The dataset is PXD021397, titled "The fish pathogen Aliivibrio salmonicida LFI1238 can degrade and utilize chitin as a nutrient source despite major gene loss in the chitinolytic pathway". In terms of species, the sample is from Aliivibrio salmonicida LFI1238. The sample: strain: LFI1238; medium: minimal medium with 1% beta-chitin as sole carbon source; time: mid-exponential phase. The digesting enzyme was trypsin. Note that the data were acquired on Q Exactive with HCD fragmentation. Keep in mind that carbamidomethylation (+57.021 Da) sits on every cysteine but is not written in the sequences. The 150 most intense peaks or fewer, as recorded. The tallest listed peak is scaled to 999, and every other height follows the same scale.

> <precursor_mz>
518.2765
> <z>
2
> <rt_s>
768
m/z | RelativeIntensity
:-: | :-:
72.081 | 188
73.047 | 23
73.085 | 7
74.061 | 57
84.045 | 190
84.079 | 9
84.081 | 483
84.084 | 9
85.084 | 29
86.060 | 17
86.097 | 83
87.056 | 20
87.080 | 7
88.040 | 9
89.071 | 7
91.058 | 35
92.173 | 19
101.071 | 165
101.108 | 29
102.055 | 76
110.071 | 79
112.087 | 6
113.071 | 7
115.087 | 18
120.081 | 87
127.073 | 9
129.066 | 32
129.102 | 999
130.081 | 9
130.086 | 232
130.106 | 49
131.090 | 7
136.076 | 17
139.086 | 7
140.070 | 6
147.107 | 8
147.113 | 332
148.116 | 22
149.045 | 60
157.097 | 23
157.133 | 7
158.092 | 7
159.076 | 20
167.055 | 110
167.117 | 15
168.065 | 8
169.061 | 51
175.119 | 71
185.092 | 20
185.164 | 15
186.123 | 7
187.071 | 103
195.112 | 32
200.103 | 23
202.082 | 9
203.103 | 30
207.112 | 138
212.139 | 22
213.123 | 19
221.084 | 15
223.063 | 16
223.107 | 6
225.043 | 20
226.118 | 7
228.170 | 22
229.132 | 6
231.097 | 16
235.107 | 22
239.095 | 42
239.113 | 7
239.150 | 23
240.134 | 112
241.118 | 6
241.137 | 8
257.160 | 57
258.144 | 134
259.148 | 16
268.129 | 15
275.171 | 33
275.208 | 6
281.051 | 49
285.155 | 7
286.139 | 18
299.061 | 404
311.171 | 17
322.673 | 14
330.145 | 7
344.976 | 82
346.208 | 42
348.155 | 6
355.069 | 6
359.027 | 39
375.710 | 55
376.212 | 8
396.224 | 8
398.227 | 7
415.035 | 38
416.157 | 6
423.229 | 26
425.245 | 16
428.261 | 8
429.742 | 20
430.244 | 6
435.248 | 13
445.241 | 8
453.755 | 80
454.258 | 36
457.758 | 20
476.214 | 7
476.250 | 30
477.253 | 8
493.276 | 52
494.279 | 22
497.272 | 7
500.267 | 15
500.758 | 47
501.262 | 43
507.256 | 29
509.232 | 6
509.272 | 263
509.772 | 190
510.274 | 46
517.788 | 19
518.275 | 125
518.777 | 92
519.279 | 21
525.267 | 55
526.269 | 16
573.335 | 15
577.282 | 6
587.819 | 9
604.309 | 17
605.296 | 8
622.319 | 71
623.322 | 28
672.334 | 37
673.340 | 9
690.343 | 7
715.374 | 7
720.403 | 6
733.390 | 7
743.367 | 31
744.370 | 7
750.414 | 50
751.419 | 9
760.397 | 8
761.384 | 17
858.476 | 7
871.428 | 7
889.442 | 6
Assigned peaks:
| m/z | ion |
|---|---|
| 147.113 | y1+ |
| 275.171 | y2+ |
| 346.208 | y3+ |
| 493.276 | y4+ |
| 622.319 | y5+ |
| 750.414 | y6+ |
| 375.710 | y6++ |
| 425.245 | y7++ |
| 453.755 | y8++ |
| 187.071 | b2+ |
| 286.139 | b3+ |
| 690.343 | b6+ |
| 761.384 | b7+ |
| 889.442 | b8+ |
| 129.102 | y1-H2O+ |
| 130.086 | y1-NH3+ |
| 257.160 | y2-H2O+ |
| 476.250 | y4-NH3+ |
| 604.309 | y5-H2O+ |
| 605.296 | y5-NH3+ |
| 733.390 | y6-NH3+ |
| 445.241 | y8-NH3++ |
| 169.061 | b2-H2O+ |
| 268.129 | b3-H2O+ |
| 396.224 | b4-H2O+ |
| 525.267 | b5-H2O+ |
| 672.334 | b6-H2O+ |
| 743.367 | b7-H2O+ |
| 871.428 | b8-H2O+ |
| 102.055 | a1+ |
| 159.076 | a2+ |
| 258.144 | a3+ |
| 509.272 | precursor-H2O++ |
| 518.275 | precursor++ |
| 330.145 | internal-EFA-H2O |
| 348.155 | internal-EFA |
| 476.214 | internal-EFAQ |
| 72.081 | Imm-V |
| 84.045 | Imm-E-H2O |
| 84.081 | Imm-K-NH3 |
| 101.071 | Imm-Q |
| 101.108 | Imm-K |
| 120.081 | Imm-F |
| 73.085 | Imm-V isotope |
| 85.084 | Imm-K-NH3 isotope |
| 130.106 | y1-H2O+ isotope |
| 131.090 | y1-NH3+ isotope |
| 148.116 | y1+ isotope |
| 259.148 | a3+ isotope |
| 376.212 | y6++ isotope |
| 454.258 | y8++ isotope |
| 477.253 | y4-NH3+ isotope |
| 494.279 | y4+ isotope |
| 509.772 | precursor-H2O++ isotope |
| 510.274 | precursor-H2O++ 2nd isotope |
| 518.777 | precursor++ isotope |
| 519.279 | precursor++ 2nd isotope |
| 526.269 | b5-H2O+ isotope |
| 623.322 | y5+ isotope |
| 673.340 | b6-H2O+ isotope |
| 744.370 | b7-H2O+ isotope |
| 751.419 | y6+ isotope |
Hits: {"EGVKEFAQK": "99%"}
Modifications: none; Formula: C46H74N12O15; Monoisotopic mass: 1034.5397 Da; Protein's organism: Aliivibrio salmonicida; Stretches of unproven order: none